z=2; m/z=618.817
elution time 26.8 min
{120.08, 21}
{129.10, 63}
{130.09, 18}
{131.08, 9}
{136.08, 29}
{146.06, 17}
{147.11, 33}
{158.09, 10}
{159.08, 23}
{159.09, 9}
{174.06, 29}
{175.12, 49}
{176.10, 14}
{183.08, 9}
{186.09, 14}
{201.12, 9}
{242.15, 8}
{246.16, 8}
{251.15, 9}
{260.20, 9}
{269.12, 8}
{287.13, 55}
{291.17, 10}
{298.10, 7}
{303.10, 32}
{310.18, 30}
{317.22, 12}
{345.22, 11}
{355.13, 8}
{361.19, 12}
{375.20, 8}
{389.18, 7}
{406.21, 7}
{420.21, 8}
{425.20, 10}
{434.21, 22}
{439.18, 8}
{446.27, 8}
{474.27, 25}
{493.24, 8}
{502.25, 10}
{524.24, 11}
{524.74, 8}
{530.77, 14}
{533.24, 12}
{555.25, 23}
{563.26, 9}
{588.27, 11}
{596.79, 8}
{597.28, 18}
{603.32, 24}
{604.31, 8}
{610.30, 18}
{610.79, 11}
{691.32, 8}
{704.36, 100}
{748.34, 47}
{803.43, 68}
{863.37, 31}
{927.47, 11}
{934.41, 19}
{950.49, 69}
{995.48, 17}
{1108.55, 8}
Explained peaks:
704.36: y6
950.49: y8
803.43: y7
287.13: b3
175.12: y1
474.27: y4
159.08: b2
120.08: immonium F
610.30: precursor-17(2+)
186.09: internal GQ
530.77: y9-18(2+)
345.22: y3
158.09: y1-17
201.12: internal VT
131.08: a2
246.16: y2
269.12: b3-18
375.20: internal QFV
Candidate: TGQFVTEEVAR [99%]
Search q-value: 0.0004
Protein: Saccharopine dehydrogenase-like oxidoreductase (SCCPDH, Q8NBX0)
Position in protein: 19-29
Taxon: Homo sapiens
Precursor neutral mass: 1235.619 Da
Cleavage: one end was not made by the enzyme

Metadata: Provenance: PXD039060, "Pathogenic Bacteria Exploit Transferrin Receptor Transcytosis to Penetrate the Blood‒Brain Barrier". The material is from Homo sapiens. Conditions of this sample: strain: HBMEC (human brain microvascular endothelial cells). Cleavage enzyme: trypsin. Instrument: Q Exactive HF (fragmentation by HCD).